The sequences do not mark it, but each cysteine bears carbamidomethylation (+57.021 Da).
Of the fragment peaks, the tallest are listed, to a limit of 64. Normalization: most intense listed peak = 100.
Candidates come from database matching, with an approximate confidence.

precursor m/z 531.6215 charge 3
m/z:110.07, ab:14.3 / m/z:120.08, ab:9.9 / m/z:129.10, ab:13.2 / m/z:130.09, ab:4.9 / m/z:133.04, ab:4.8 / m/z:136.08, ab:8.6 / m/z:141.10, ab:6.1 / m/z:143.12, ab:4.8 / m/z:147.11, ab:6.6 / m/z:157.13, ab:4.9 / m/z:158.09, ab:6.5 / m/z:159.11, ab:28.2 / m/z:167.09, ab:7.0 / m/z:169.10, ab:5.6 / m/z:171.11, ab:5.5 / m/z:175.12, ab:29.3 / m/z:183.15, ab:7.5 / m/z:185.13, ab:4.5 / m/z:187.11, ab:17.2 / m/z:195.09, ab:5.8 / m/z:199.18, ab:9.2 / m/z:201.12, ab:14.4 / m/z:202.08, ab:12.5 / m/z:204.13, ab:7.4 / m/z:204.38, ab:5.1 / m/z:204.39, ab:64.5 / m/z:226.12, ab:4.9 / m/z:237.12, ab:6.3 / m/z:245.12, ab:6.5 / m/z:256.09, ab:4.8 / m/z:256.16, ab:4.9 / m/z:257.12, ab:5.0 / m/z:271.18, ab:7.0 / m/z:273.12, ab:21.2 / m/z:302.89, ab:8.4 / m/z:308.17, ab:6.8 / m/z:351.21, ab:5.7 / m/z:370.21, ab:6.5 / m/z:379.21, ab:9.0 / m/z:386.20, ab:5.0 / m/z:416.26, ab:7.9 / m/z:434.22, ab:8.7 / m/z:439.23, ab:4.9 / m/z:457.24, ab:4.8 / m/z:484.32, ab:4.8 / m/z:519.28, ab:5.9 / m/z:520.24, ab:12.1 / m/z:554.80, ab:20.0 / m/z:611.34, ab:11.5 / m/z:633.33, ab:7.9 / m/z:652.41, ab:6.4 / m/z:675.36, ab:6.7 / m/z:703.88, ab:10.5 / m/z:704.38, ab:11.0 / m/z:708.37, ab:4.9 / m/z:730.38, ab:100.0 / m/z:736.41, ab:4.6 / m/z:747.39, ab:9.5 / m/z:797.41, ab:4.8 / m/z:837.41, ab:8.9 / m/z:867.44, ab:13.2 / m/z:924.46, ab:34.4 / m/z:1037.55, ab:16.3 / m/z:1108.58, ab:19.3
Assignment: VSGGAIALGHPLGGSGSR
Certainty: 99%
Other possibilities: nothing close
Formula: C67H113N23O22; Calculated mass: 1591.8431 Da; Mass error: -0.2 ppm; Explained intensity: 65%; Bond coverage: 12 of 17; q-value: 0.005; Source protein: 3-ketoacyl-CoA thiolase, mitochondrial (Acaa2, Q8BWT1); Location: 343-360; Protein's organism: Mus musculus; Measured neutral mass: 1591.843 Da; Order not fixed by the main ion series: G4-A5, G13-S17
Peak identities:
y1+ 175.12
y6+ 520.24
y7+ 633.33
y8+ 730.38
y9+ 867.44
y9++ 434.22
y10+ 924.46
y11+ 1037.55
y11++ 519.28
y12+ 1108.58
y12++ 554.80
y13++ 611.34
y15++ 675.36
y16++ 703.88
y17++ 747.39
b2+ 187.11
y1-NH3+ 158.09
y2-NH3+ 245.12
b2-H2O+ 169.10
b3-H2O+ 226.12
a2+ 159.11
int(LG-CO) 143.12
int(AI-CO) 157.13
int(GH-CO) 167.09
int(LG) 171.11
int(AI) 185.13
int(GH) 195.09
int(SGG) 202.08
int(AIA) 256.16
int(SGGA) 273.12
int(LGH) 308.17
int(ALGH) 379.21
immonium H 110.07
y16++ 13C 704.38

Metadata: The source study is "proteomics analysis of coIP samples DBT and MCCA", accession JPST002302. The sample derives from Mus musculus. The sample: treatment: anti-MCCA antibody pull-down. The proteins were cleaved with trypsin. Acquisition details: instrument Q Exactive, fragmentation HCD.